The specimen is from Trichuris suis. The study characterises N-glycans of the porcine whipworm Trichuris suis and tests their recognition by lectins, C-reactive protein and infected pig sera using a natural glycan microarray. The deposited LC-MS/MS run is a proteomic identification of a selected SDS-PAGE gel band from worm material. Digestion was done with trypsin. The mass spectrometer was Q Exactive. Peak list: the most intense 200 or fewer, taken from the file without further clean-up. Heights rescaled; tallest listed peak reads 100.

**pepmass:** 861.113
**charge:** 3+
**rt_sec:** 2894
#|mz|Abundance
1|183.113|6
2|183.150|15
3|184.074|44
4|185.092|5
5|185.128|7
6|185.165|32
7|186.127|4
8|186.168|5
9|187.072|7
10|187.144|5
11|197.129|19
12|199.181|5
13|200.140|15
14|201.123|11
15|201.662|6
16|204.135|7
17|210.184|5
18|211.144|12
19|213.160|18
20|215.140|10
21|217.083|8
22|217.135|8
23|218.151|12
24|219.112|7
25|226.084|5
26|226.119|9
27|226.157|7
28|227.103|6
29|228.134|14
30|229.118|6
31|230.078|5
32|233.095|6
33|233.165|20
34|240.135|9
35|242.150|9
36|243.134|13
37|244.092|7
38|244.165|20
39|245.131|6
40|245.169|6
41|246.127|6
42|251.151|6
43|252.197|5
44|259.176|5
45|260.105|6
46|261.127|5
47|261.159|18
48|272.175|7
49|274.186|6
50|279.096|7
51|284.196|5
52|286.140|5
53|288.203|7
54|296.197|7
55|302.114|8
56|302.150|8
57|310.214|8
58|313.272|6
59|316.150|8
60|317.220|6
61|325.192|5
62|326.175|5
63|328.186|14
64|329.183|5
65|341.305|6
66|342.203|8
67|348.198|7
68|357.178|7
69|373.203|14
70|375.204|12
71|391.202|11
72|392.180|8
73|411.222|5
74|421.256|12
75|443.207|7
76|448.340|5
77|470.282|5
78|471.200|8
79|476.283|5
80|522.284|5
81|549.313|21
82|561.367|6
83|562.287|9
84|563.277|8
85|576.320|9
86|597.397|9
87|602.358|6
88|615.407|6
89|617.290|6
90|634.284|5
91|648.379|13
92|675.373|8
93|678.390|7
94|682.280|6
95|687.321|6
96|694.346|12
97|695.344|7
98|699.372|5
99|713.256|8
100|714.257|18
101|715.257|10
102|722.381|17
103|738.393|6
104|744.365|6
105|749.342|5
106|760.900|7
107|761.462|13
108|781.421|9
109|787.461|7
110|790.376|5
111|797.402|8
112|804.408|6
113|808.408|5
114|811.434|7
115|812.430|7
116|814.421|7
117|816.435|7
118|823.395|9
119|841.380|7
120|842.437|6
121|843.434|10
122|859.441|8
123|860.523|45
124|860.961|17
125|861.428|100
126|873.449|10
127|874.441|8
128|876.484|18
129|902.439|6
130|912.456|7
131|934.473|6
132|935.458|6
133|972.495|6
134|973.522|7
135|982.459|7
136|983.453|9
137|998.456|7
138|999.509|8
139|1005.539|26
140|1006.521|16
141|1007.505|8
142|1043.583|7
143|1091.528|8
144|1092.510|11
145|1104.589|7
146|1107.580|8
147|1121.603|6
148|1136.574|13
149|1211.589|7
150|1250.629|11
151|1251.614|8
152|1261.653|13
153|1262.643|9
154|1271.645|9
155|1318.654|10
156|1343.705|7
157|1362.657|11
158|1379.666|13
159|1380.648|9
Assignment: VLDYLAVSEVIENMEDLVQFVR, 98%
Modifications: none | Intensity explained: 19% | Neutral mass: 2580.317 Da
Ions assigned: y(2) = 274.186 | y(3) = 421.256 | y(4) = 549.313 | y(5) = 648.379 | y(6) = 761.462 | y(7) = 876.484 | y(8) = 1005.539 | y(9) = 1136.574 | y(10) = 1250.629 | y(11) = 1379.666 | b(2) = 213.160 | b(3) = 328.186 | b(6) = 675.373 | y(10)-NH3++ = 617.290 | y(11)-NH3 = 1362.657 | b(9)-H2O = 972.495 | a(2) = 185.165 | LAV internal = 284.196 | VSE internal = 316.150 | EVI internal = 342.203 | IEN internal = 357.178 | VQF internal = 375.204 | LDY internal = 392.180 | a(2) iso1 = 186.168